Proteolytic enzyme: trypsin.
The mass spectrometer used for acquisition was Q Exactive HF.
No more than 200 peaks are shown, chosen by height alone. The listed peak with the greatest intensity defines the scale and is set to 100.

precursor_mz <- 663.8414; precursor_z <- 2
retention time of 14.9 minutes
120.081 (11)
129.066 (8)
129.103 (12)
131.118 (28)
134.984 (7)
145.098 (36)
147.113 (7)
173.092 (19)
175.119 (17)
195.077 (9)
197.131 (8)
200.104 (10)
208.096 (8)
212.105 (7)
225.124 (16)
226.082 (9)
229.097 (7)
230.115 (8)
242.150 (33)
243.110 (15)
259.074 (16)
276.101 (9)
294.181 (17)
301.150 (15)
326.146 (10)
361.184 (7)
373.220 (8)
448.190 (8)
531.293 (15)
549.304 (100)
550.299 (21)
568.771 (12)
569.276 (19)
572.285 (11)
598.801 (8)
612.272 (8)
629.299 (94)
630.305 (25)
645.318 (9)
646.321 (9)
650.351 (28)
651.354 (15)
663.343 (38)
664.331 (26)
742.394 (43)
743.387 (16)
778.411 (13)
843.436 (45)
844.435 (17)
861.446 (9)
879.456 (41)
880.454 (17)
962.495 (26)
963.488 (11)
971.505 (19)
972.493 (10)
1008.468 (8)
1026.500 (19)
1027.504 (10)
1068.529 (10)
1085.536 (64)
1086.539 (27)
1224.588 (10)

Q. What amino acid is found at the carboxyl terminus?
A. R (arginine).

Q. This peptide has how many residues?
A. 12 residues long.

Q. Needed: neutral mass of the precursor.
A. Result 1325.668 Da; calc: (m/z − 1.00728) × 2.

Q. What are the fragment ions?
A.
y6	629.299
y10	1085.536
y8	843.436
y7	742.394
b2	242.150
y10 isotope	1086.539
y6 isotope	630.305
y9	971.505
y8 isotope	844.435
y1	175.119
b2-NH3	225.124
y5	572.285
internal GPNG	326.146
y10-NH3	1068.529
y6-NH3	612.272
y3	361.184

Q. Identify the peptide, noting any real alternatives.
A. LQNQTIGPNGER (very high)

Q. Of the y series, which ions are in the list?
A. y1, y3, y5, y6, y7, y8, y9 and y10.

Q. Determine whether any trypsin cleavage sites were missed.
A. Missed cleavages: none.